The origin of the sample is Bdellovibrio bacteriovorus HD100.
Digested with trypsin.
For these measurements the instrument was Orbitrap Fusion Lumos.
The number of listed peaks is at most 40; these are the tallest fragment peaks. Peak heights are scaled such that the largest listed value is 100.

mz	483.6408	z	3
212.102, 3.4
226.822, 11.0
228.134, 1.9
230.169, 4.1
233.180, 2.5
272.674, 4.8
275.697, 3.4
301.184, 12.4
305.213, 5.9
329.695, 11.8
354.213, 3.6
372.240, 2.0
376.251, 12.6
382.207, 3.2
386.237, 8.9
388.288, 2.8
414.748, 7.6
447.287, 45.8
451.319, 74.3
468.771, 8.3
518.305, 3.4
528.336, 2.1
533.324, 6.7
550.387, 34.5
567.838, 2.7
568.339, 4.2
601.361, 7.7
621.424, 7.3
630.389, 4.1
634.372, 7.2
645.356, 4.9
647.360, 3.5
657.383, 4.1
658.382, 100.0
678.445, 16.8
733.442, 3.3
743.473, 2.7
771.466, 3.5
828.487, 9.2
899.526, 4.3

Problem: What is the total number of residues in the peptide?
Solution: 10 residues long.

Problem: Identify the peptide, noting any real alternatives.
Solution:
1) (+304.21)-AAPGGLGAVK(+304.21), 0.99

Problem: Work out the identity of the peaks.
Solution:
212.102 → int PGG
228.134 → int GGL
275.697 → y2^2
305.213 → tag ion
376.251 → b1
382.207 → int PGGLG
447.287 → b2
451.319 → y1
550.387 → y2
601.361 → b4
621.424 → y3
630.389 → a5
658.382 → b5
678.445 → y4
743.473 → a6
771.466 → b6
828.487 → b7
899.526 → b8

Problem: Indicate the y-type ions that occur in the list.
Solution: y1, y2, y3 and y4.

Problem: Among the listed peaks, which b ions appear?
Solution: b1, b2, b4, b5, b6, b7 and b8.